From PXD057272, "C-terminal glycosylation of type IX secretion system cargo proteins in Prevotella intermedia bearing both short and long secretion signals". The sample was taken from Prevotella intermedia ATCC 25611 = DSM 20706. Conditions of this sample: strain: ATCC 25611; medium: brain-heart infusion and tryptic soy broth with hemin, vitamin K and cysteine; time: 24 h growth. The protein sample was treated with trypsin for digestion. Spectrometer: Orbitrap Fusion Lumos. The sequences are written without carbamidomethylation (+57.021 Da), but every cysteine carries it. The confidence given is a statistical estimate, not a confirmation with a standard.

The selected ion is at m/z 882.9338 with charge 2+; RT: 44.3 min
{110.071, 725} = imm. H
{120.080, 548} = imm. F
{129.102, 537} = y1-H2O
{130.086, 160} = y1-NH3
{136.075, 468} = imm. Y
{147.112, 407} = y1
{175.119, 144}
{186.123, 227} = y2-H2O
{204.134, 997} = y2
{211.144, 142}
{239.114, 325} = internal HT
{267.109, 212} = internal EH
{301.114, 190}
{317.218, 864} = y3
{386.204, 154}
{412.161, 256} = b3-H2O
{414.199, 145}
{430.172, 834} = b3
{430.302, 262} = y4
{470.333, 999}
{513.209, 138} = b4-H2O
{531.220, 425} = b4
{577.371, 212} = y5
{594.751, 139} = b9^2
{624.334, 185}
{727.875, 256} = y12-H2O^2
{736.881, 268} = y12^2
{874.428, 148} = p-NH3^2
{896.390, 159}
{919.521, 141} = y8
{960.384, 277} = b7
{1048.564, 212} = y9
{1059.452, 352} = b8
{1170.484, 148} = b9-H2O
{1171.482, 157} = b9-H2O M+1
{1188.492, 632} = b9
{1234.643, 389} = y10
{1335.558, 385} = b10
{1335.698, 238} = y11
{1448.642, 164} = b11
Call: YEHTWENVEFILGK, probability 0.99
Modified residues: none | Elemental formula: C83H117N19O24 | Mass error: +0.7 ppm | Residues the ladder does not order: Y1-E2